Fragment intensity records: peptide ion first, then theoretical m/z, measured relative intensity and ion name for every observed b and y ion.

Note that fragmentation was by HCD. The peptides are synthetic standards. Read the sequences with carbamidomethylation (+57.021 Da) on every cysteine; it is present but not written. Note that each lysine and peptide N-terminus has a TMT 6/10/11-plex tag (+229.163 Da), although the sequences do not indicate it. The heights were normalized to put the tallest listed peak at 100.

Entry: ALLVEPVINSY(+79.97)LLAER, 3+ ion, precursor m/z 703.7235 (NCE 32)
175.119 / 16 = y1
304.162 / 5 = y2
375.199 / 19 = y3
414.291 / 7 = b2
466.218 / 5 = y7 2+
488.283 / 8 = y4
527.375 / 25 = b3
579.781 / 4 = y9 2+
601.367 / 11 = y5
626.444 / 34 = b4
677.842 / 12 = y11 2+
755.486 / 100 = b5
844.396 / 14 = y6
931.428 / 22 = y7
951.608 / 36 = b7
1045.471 / 46 = y8
1158.555 / 19 = y9
1257.624 / 4 = y10
1354.677 / 4 = y11

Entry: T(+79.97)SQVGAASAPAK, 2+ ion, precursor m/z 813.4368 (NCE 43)
376.276 / 49 = y1
387.240 / 8 = y6 2+
411.184 / 8 = b1
447.313 / 9 = y2
498.216 / 3 = b2
544.366 / 100 = y3
615.403 / 22 = y4
626.275 / 6 = b3
702.435 / 19 = y5
725.343 / 2 = b4
782.365 / 2 = b5
853.402 / 2 = b6
901.530 / 15 = y8
1000.599 / 6 = y9
1215.689 / 2 = y11

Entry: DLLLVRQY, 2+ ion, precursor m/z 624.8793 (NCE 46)
182.081 / 6 = y1
310.140 / 3 = y2
345.197 / 51 = b1
458.281 / 68 = b2
466.241 / 5 = y3
470.313 / 4 = b6 2+
565.309 / 4 = y4
571.365 / 100 = b3
678.393 / 4 = y5
684.449 / 52 = b4
783.518 / 8 = b5
791.477 / 5 = y6
904.561 / 26 = y7

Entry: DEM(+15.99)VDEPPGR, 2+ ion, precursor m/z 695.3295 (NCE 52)
175.119 / 31 = y1
232.140 / 5 = y2
329.193 / 16 = y3
345.197 / 43 = b1
426.246 / 100 = y4
474.240 / 35 = b2
555.289 / 16 = y5
621.275 / 4 = b3
670.315 / 1 = y6
769.384 / 1 = y7
835.370 / 1 = b5

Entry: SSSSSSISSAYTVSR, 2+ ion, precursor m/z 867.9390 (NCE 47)
175.119 / 100 = y1
262.151 / 23 = y2
317.202 / 52 = b1
361.219 / 18 = y3
404.234 / 31 = b2
462.267 / 14 = y4
491.266 / 31 = b3
578.298 / 36 = b4
579.293 / 5 = y11 2+
625.330 / 9 = y5
665.330 / 42 = b5
666.326 / 8 = y13 2+
696.367 / 7 = y6
752.362 / 91 = b6
783.400 / 5 = y7
865.446 / 17 = b7
870.432 / 8 = y8
952.478 / 14 = b8
1039.510 / 10 = b9
1070.548 / 3 = y10
1110.548 / 5 = b10
1157.580 / 4 = y11
1244.612 / 2 = y12

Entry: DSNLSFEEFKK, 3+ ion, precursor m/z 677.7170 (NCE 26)
345.197 / 45 = b1
367.270 / 15 = y2 2+
376.276 / 40 = y1
432.229 / 9 = b2
440.805 / 100 = y3 2+
505.326 / 86 = y4 2+
546.272 / 21 = b3
569.847 / 26 = y5 2+
643.381 / 23 = y6 2+
659.356 / 38 = b4
686.897 / 31 = y7 2+
733.534 / 13 = y2
743.440 / 18 = y8 2+
746.388 / 22 = b5
800.461 / 14 = y9 2+
828.438 / 49 = b10 2+
843.977 / 65 = y10 2+
880.602 / 16 = y3
893.457 / 21 = b6
1009.645 / 12 = y4
1022.499 / 45 = b7
1138.687 / 6 = y5
1151.542 / 38 = b8
1298.610 / 6 = b9

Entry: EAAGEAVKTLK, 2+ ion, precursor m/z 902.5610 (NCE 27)
359.213 / 43 = b1
376.276 / 100 = y1
430.250 / 27 = b2
489.360 / 20 = y2
501.287 / 33 = b3
523.871 / 6 = y5 2+
558.308 / 12 = b4
559.389 / 29 = y6 2+
590.407 / 40 = y3
607.861 / 17 = b8 2+
623.910 / 7 = y7 2+
652.421 / 14 = y8 2+
658.385 / 7 = b9 2+
687.351 / 41 = b5
687.940 / 10 = y9 2+
714.927 / 35 = b10 2+
723.458 / 58 = y10 2+
758.388 / 17 = b6
857.457 / 34 = b7
947.665 / 32 = y4
1046.734 / 12 = y5
1117.771 / 21 = y6
1214.714 / 13 = b8
1303.835 / 15 = y8
1374.872 / 16 = y9
1445.909 / 15 = y10

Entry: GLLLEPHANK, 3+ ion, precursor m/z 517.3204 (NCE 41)
287.192 / 11 = b1
349.711 / 33 = y4 2+
376.276 / 20 = y1
398.237 / 9 = y5 2+
400.276 / 46 = b2
490.319 / 49 = y2
495.303 / 3 = b7 2+
513.360 / 100 = b3
561.356 / 87 = y3
626.444 / 57 = b4
698.415 / 14 = y4
755.486 / 64 = b5
795.467 / 10 = y5
852.539 / 6 = b6

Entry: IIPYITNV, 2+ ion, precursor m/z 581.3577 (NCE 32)
118.086 / 2 = y1
232.129 / 14 = y2
333.177 / 7 = y3
343.254 / 16 = b1
456.338 / 67 = b2
716.454 / 100 = b4
829.539 / 33 = b5
930.586 / 13 = b6

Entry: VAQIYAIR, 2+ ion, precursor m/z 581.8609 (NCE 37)
175.119 / 90 = y1
288.203 / 8 = y2
329.239 / 33 = b1
359.240 / 5 = y3
400.276 / 18 = b2
522.303 / 12 = y4
528.334 / 87 = b3
635.388 / 13 = y5
641.418 / 100 = b4
763.446 / 17 = y6
804.482 / 73 = b5
834.483 / 82 = y7
875.519 / 77 = b6

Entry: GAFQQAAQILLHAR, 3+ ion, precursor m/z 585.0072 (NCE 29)
120.081 / 4 = imm(F)
175.119 / 9 = y1
246.156 / 17 = y2
305.195 / 9 = y5 2+
358.229 / 17 = b2
361.737 / 13 = y6 2+
383.215 / 44 = y3
425.767 / 13 = y7 2+
461.285 / 26 = y8 2+
496.299 / 57 = y4
496.804 / 13 = y9 2+
505.297 / 48 = b3
609.383 / 100 = y5
633.356 / 61 = b4
722.467 / 74 = y6
754.433 / 9 = b12 2+
761.414 / 39 = b5
832.451 / 26 = b6
850.526 / 74 = y7
903.489 / 30 = b7
921.563 / 61 = y8
992.600 / 22 = y9
1031.547 / 26 = b8
1120.659 / 9 = y10
1144.631 / 4 = b9

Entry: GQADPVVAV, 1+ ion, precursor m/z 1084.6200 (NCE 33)
287.192 / 3 = b1
387.260 / 3 = y4
415.250 / 9 = b2
484.313 / 2 = y5
486.287 / 9 = b3
601.314 / 100 = b4
698.367 / 6 = b5
797.435 / 19 = b6
896.504 / 16 = b7
967.541 / 8 = b8